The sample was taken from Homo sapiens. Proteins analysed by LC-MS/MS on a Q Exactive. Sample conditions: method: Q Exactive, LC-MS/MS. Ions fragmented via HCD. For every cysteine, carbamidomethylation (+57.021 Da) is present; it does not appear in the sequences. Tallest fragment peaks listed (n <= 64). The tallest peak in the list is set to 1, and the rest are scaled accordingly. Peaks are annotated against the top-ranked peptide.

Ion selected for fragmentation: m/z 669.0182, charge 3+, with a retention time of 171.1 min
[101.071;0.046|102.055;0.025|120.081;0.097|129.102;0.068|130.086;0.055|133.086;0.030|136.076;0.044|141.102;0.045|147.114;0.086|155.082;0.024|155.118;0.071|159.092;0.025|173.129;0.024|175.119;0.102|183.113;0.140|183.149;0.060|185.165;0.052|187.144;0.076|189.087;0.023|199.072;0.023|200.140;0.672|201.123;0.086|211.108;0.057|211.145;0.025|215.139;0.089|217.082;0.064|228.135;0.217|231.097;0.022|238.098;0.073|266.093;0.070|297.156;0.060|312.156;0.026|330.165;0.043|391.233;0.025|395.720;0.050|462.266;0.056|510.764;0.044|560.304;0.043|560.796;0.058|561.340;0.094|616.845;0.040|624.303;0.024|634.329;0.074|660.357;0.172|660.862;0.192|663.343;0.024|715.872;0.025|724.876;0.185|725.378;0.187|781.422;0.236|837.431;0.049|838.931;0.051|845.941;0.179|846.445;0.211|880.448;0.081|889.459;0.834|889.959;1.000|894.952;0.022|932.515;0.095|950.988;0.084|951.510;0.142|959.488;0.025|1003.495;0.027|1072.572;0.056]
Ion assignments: 175.12: y1 +R, 634.33: y5, 395.72: y6^2 +R, 510.76: y8^2 +TE, 560.30: y9^2 +V, 616.85: y10^2 +I, 660.36: y11^2 +S, 724.88: y12^2 +E, 781.42: y13^2 +L, 845.94: y14^2 +E, 889.46: y15^2 +S, 228.14: b2 +NL, 1003.50: y8-17, 715.87: y12-18^2, 837.43: y14-17^2, 880.45: y15-18^2, 211.11: b2-17, 297.16: b3-18, 200.14: a2, 663.34: p-17^3, 173.13: LS-28 internal, 183.11: LS-18 internal, 189.09: SE-28 internal, 199.07: SE-18 internal, 201.12: LS internal, 217.08: SE internal, 231.10: TE internal, 312.16: LSE-18 internal, 330.17: LSE internal, 101.07: imm Q, 102.06: imm E, 120.08: imm F, 660.86: y11^2 isotope, 725.38: y12^2 isotope, 846.45: y14^2 isotope, 889.96: y15^2 isotope
Ranked matches:
  NLSELESIVTERPQFSR: 0.99
Modifications: none
Theoretical neutral mass: 2004.0276 Da
Error: +2.6 ppm
Share of listed intensity explained: 77%
Measured neutral mass: 2004.033 Da
Order taken from the database: N1-L2, T10-E11, P13-S16